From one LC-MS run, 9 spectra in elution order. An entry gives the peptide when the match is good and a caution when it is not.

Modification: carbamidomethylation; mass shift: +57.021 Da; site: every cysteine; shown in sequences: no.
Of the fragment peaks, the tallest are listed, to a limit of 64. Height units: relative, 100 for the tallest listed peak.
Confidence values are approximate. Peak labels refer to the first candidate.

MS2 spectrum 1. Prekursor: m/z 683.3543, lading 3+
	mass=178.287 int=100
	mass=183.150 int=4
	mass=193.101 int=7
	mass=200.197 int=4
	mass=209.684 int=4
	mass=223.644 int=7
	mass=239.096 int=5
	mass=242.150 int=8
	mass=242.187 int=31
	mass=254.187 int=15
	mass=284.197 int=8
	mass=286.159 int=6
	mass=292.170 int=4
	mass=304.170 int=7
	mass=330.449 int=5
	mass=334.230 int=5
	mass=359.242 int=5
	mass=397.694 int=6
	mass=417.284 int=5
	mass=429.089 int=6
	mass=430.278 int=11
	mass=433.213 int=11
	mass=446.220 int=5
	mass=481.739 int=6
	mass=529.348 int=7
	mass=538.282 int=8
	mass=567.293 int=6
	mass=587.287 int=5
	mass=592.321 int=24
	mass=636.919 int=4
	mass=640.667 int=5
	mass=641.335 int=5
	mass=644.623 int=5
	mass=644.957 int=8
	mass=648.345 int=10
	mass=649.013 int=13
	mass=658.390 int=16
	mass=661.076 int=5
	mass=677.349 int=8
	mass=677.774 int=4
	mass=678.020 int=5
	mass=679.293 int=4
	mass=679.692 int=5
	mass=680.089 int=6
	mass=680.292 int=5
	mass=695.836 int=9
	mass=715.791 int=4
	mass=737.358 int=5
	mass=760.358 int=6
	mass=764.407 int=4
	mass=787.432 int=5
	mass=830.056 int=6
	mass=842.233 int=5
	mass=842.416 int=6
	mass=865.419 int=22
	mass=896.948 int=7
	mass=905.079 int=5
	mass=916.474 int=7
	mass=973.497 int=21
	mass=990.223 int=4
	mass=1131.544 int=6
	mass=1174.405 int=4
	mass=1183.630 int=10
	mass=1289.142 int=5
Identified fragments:
284.197: int(VAL)
359.242: y3
397.694: b8^2
430.278: y4
433.213: b9^2
481.739: b10^2
529.348: y5
538.282: b11^2
592.321: y11^2
640.667: y18^3
658.390: y6
677.349: prec-H2O^3
695.836: b14^2
737.358: b7
760.358: b15^2
787.432: y7
865.419: b9
916.474: y8
973.497: y9
1183.630: y11
Peptide candidates:
1. AGKE[Methyl]EAHGAPLGEEEVALAR: about even, 40%
2. AGKEE[Methyl]AHGAPLGEEEVALAR: about even, 40%
3. AGK[Methyl]EEAHGAPLGEEEVALAR: less likely, 5%
Same sequence; the site is what is uncertain.

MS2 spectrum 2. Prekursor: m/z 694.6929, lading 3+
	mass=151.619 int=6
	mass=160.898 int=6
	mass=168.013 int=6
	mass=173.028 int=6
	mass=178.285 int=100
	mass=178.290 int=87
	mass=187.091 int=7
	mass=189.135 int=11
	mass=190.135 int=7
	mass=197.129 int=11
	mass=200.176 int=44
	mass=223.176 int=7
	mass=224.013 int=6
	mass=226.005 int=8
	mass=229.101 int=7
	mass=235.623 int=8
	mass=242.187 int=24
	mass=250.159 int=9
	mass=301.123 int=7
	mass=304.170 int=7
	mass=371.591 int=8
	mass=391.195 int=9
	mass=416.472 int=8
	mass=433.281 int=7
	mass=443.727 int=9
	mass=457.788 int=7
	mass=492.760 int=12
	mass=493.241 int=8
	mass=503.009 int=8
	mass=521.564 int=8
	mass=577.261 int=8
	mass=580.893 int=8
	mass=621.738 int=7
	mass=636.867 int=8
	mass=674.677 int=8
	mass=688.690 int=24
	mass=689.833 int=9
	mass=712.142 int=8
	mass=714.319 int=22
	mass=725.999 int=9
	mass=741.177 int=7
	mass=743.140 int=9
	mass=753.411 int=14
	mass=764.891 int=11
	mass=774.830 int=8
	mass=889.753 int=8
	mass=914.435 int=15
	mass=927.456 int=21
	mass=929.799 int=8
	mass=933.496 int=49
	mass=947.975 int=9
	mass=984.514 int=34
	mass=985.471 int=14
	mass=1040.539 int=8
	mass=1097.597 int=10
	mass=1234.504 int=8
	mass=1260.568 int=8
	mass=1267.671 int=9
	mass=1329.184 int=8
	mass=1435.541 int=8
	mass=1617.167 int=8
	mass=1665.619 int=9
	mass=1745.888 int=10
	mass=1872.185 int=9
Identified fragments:
189.135: y1
391.195: y3
492.760: b10^2
493.241: y9^2
577.261: y5
688.690: prec-H2O^3
714.319: y6
753.411: b15^2
914.435: y8
984.514: b10
985.471: y9
1097.597: b11
Peptide candidates:
1. RIEAVTGEGAIATVHADSDR[Methyl]: less likely, 25%
2. RIEAVTGEGAIATVHADSD[Methyl]R: less likely, 15%
Same sequence; the site is what is uncertain.

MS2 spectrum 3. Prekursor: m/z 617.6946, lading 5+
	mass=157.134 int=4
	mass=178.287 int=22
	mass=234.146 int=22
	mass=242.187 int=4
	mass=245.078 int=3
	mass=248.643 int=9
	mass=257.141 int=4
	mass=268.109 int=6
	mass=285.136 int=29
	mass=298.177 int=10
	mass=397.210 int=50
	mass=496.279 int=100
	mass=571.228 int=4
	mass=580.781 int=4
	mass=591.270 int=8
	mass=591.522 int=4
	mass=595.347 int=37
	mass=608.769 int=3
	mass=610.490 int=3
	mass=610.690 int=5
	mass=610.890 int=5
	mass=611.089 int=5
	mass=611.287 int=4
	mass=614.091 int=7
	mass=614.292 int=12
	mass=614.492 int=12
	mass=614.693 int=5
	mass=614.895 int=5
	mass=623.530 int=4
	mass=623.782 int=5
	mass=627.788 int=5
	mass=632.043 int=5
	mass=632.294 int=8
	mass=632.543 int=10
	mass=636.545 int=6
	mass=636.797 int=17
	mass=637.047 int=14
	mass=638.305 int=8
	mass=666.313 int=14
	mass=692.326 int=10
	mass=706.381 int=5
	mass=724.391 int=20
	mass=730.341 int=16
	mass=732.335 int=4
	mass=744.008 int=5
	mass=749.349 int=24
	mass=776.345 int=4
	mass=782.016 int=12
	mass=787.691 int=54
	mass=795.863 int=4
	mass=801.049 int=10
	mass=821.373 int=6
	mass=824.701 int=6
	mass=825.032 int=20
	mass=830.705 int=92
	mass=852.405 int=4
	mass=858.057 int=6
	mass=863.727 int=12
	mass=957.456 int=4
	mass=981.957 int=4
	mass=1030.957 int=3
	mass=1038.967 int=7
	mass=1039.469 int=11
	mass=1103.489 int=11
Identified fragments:
234.146: y2
245.078: int(DE)
248.643: y4^2
257.141: a2
285.136: b2
298.177: y5^2
397.210: y3
496.279: y4
571.228: b5
580.781: b10^2
595.347: y5
614.091: prec-H2O^5
614.292: b16^3
666.313: b12^2
692.326: b18^3
706.381: y6-H2O
724.391: y6
730.341: b19^3
749.349: b20^3
787.691: b21^3
795.863: b14^2
801.049: y21^3
830.705: b22^3
852.405: b15^2
863.727: b23^3
Peptide candidates:
1. FHN[Deamidated]GNLPLHENGMQIHAYNGDEVVYSK: more likely than not, 65%
2. FHNGN[Deamidated]LPLHENGMQIHAYNGDEVVYSK: less likely, 30%
Same sequence; the site is what is uncertain.

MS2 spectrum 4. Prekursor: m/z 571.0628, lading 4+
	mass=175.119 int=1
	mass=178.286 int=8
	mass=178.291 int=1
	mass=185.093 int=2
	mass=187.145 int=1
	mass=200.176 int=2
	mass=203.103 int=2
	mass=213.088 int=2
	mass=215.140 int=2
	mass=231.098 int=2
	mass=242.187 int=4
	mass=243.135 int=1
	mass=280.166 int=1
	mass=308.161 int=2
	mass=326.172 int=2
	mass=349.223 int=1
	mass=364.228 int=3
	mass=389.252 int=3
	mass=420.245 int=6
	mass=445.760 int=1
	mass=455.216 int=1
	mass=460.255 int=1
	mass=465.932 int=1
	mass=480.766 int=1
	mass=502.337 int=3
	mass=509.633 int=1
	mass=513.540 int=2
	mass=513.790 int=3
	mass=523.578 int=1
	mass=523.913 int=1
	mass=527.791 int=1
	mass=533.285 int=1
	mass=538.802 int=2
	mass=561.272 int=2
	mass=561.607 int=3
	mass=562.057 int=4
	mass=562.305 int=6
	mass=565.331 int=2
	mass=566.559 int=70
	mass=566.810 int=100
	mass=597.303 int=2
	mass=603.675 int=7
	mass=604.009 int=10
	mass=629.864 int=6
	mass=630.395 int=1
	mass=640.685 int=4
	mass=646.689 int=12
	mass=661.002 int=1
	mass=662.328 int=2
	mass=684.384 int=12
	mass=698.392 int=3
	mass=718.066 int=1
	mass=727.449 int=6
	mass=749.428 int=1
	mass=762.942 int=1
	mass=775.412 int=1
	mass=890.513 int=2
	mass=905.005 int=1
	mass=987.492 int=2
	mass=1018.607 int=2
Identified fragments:
175.119: y1
187.145: int(TL-CO)
203.103: a2
213.088: b2-H2O
215.140: int(TL)
231.098: b2
243.135: int(LE)
326.172: b3-H2O
364.228: y6^2
389.252: y3
420.245: y10^3
445.760: y7^2
455.216: b4-H2O
465.932: y11^3
502.337: y4
513.540: y17^4
513.790: y17^4 iso1
538.802: y18^4
565.331: y14^3
566.559: prec-H2O^4
566.810: prec-NH3^4
603.675: y15^3
604.009: y15^3 iso1
629.864: y10^2
630.395: y5
646.689: y16^3
684.384: y17^3
698.392: y11^2
718.066: y18^3
727.449: y6
890.513: y7
905.005: y15^2
1018.607: y8
Peptide candidates:
1. ETLEDAVKHPE[Methyl]KYPQLTIR: highly likely, 85%
Mods: methylation on E11; Formula: C102H165N27O32; Stretches of unproven order: A6-K8, P10-E11, T17-I18

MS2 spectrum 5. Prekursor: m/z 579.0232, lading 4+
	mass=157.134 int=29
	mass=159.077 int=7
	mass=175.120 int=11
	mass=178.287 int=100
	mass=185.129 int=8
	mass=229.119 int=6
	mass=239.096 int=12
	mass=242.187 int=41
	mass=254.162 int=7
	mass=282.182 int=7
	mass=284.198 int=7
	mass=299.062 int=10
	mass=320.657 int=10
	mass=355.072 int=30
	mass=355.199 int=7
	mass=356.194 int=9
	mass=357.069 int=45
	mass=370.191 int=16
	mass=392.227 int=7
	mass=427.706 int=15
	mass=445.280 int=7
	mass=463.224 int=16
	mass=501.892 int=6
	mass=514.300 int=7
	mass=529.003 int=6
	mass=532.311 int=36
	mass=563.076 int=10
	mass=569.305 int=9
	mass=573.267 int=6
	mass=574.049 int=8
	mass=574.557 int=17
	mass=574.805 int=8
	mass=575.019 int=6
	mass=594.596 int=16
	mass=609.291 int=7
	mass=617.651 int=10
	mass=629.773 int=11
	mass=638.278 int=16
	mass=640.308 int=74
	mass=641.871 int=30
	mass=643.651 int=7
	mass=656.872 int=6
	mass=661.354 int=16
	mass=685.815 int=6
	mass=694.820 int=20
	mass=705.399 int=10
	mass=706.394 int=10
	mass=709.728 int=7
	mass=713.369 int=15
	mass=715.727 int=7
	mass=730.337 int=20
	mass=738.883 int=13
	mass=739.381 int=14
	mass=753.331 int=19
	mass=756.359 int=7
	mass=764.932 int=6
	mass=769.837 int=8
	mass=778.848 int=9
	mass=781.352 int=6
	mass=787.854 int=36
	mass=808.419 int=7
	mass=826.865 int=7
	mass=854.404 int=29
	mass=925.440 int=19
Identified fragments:
157.134: int(AI-CO)
185.129: int(AI)
242.187: y2-H2O
254.162: b2
320.657: b6^2
370.191: b7^2
427.706: b8^2
445.280: y5
463.224: b9^2
514.300: y6-H2O
532.311: y6
638.278: y12^2
640.308: b6
661.354: y7
685.815: y13-H2O^2
694.820: y13^2
730.337: y14^2
739.381: b7
753.331: b14^2
778.848: y15-H2O^2
787.854: y15^2
808.419: y8
826.865: b15^2
854.404: b8
925.440: b9
Peptide candidates:
1. RPPSSDVDAIEAENFESGGALK plus an aluminium ion in place of three protons (+23.958 Da), site not determined: about even, 40%

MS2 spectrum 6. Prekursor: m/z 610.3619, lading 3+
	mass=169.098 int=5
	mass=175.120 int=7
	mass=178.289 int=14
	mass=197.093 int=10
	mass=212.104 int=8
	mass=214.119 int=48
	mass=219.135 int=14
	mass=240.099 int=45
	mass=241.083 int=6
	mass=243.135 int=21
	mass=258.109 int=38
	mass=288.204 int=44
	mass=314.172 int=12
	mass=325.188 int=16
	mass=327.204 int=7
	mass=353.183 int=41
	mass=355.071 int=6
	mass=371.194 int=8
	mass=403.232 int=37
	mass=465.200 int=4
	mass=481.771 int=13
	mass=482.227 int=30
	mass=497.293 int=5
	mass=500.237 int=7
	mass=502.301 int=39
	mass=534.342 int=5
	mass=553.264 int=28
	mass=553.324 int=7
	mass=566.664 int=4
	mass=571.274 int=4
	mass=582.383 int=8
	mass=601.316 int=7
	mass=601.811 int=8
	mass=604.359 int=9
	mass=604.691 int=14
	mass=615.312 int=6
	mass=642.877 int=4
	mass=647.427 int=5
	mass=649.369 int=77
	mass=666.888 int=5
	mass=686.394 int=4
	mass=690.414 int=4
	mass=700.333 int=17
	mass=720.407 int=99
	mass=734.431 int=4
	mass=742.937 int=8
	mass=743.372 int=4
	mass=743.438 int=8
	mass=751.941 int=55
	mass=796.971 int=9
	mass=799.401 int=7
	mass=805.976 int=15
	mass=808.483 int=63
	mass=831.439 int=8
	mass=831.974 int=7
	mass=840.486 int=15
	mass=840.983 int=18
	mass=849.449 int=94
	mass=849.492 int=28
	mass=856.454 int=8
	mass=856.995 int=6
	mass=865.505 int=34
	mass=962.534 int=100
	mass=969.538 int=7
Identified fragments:
197.093: b2-NH3
214.119: b2
219.135: y2
327.204: b3
604.359: prec-H2O^3
604.691: prec-NH3^3
615.312: y6
666.888: y12^2
742.937: y14-H2O^2
743.372: y7
743.438: y14-H2O^2 iso1
751.941: y14^2
796.971: b15-H2O^2
805.976: b15^2
808.483: y15^2
840.486: b16-H2O^2
840.983: b16-NH3^2
849.492: b16^2
856.454: y8
856.995: y16-NH3^2
865.505: y16^2
969.538: y9
Peptide candidates:
1. VNIGLLHLLLQHTSASL: almost certain, 99%
Mods: none; Formula: C83H141N23O23; Termini: one end was not made by the enzyme; Stretches of unproven order: G4-L5, L6-L8, H12-A15

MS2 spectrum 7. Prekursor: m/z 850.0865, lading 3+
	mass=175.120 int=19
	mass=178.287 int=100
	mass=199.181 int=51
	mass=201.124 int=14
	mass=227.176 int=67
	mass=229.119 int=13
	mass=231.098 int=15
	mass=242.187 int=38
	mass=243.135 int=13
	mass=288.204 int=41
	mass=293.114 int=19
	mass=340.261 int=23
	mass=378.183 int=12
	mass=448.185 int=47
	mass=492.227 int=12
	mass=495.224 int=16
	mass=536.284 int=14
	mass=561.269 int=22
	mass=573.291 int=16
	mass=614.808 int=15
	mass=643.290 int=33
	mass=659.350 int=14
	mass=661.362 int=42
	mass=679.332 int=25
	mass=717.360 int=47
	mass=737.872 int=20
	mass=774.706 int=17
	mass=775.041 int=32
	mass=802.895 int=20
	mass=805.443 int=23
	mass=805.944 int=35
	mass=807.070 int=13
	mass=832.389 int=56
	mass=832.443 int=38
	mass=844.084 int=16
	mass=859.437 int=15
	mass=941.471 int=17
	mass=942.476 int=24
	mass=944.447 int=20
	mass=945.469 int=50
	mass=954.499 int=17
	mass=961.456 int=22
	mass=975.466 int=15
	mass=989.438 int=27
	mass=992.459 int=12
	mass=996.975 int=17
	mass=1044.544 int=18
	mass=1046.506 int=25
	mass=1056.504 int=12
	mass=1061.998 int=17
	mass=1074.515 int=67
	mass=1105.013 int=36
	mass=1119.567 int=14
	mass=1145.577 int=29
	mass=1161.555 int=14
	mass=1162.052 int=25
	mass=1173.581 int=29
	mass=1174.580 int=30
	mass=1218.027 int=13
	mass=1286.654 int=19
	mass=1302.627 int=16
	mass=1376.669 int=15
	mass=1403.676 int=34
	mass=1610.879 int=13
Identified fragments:
199.181: a2
201.124: int(LS)
227.176: b2
229.119: int(EV)
231.098: int(TE)
243.135: int(EI)
293.114: y2-H2O
340.261: b3
448.185: y3
561.269: y4
661.362: b6
717.360: y6
832.389: y7
844.084: prec-H2O^3
944.447: y17^2
945.469: y8
975.466: b9
1046.506: b10
1056.504: y9-H2O
1074.515: y9
1119.567: b21^2
1145.577: b11
1173.581: y10
1174.580: y10 iso1
1302.627: y11
1403.676: y12
Peptide candidates:
1. ILLSSM[Oxidation]PGCAVTEVEIDGVLHEY: almost certain, 99%
Mods: oxidation on M6; Formula: C111H178N26O38S2; Termini: one end was not made by the enzyme; Stretches of unproven order: S4-M6, P7-C9, G18-V19, E22-Y23

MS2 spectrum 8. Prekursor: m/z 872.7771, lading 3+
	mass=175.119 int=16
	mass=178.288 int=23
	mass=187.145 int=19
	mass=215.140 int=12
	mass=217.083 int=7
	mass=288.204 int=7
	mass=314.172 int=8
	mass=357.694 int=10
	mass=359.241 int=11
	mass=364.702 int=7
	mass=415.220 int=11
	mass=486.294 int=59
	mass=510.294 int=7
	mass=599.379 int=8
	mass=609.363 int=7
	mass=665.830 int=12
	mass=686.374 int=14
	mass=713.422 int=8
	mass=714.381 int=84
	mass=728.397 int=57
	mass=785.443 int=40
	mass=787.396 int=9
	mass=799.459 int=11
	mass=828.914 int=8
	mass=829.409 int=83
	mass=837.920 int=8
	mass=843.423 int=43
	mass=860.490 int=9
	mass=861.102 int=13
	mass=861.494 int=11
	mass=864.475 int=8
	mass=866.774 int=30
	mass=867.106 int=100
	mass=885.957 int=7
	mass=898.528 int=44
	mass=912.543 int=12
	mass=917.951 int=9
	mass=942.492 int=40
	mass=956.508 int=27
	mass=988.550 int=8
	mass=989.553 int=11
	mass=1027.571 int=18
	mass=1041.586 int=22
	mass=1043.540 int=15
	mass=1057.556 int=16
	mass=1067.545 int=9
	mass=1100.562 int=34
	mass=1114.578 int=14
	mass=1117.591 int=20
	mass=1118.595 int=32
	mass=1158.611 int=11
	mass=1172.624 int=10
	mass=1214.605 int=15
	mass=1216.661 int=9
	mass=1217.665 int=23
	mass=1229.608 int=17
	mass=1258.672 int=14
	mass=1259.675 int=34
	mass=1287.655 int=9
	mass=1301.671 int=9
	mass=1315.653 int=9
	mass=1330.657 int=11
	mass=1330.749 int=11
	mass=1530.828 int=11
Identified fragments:
175.119: y1
187.145: int(TI-CO)
215.140: int(TI)
217.083: b2
288.204: y2
314.172: int(EAI)
357.694: y6^2
359.241: y3
686.374: b6
714.381: y6
785.443: b7
787.396: b14^2
828.914: b15-H2O^2
829.409: y7
837.920: b15^2
866.774: prec-H2O^3
867.106: prec-NH3^3
885.957: b16-NH3^2
898.528: b8
942.492: y8
1027.571: b9
1043.540: y9
1100.562: y10
1158.611: b10
1214.605: y11
1301.671: b11
1315.653: y12
Peptide candidates:
1. TDLDKLVIEME[Methyl]TNGTIDPEEAIR: about even, 50%
2. TDLDKLVIE[Methyl]METNGTIDPEEAIR: about even, 40%
Same sequence; the site is what is uncertain.

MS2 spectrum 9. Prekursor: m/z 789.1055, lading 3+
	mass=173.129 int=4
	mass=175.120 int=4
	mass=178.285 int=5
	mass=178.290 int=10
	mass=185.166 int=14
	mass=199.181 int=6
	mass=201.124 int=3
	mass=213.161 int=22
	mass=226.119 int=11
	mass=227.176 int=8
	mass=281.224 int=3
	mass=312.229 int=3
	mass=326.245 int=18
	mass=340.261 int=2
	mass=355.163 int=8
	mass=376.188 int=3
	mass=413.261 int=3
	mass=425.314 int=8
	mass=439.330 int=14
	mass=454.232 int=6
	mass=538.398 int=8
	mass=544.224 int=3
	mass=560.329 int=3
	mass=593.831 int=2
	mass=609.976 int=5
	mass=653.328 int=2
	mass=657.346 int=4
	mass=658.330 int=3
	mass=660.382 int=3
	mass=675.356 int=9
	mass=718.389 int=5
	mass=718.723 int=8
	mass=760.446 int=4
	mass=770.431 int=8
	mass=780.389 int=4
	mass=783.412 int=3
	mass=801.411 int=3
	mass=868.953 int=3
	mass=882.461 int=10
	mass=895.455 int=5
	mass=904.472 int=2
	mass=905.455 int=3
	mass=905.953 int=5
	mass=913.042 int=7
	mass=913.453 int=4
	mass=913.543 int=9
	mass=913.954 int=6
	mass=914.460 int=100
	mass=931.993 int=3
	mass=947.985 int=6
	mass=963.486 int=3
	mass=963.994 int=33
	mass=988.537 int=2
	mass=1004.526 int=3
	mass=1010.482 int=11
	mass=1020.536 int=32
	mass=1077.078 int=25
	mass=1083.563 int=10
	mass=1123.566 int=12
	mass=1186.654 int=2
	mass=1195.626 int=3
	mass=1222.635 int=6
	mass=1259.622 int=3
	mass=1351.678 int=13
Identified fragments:
175.120: y1
185.166: a2
199.181: int(LI-CO)
213.161: b2
227.176: int(LI)
326.245: b3
340.261: int(LII)
439.330: b4
538.398: b5
718.389: y17^3
718.723: y17^3 iso1
801.411: y12^2
882.461: y14-CH4SO^2
905.455: y14-H2O^2
905.953: y14-NH3^2
914.460: y14^2
931.993: y15-CH4SO^2
963.994: y15^2
988.537: y16-CH4SO^2
1020.536: y16^2
1077.078: y17^2
1195.626: y9-CH4SO
1259.622: y9
Peptide candidates:
1. VLIIVPETLQHQW[Dioxidation]LVEM[Oxidation]LR: less likely, 25%
2. VLIIVPETLQH[Oxidation]QW[Dioxidation]LVEMLR: less likely, 10%
Same sequence; the site is what is uncertain.

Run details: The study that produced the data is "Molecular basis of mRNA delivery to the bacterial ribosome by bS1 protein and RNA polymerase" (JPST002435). The specimen is from Escherichia coli. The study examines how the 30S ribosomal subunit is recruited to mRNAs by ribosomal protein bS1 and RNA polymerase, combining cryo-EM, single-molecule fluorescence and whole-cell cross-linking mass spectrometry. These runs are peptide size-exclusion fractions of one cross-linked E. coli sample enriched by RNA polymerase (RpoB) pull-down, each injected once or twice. Recorded for this sample: fraction: peptide SEC fraction 8. The peptides result from digestion with trypsin. The fragmentation method was HCD, and the measurements were made on Orbitrap Fusion Lumos.